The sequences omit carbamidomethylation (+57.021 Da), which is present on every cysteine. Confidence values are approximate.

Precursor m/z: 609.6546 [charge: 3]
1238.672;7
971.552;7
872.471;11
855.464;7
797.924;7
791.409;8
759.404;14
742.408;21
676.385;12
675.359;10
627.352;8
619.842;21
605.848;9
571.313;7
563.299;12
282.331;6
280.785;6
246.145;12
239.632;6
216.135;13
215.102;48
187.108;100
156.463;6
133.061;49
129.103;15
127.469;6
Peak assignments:
133.061  y1+
187.108  a2+
215.102  b2+
216.135  int(SK)
246.145  y2+
571.313  y15+++
605.848  y10-H2O++
627.352  y5-NH3+
742.408  y13++
759.404  y6+
791.409  b14++
797.924  y14-H2O++
855.464  y7-NH3+
872.471  y7+
971.552  y8+
Top hit: DVEPASKEVIDREIIN
Estimated probability: 90%
Runners-up: none
PTMs: none | Elemental formula: C78H131N21O29 | Calculated monoisotopic mass: 1825.9422 Da | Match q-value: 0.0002

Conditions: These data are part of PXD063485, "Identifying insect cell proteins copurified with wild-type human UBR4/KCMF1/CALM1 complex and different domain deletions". Derived from Trichoplusia ni. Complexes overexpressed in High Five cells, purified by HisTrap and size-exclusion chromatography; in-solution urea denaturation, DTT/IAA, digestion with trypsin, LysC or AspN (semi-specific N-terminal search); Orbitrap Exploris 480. Sample conditions: strain: High Five cells; material: purified recombinant human UBR4/KCMF1/CALM1 complex with copurified insect proteins; extract: HisTrap affinity and size-exclusion purification. Digestion: Asp-N. Run on Orbitrap Exploris 480, fragmented with HCD.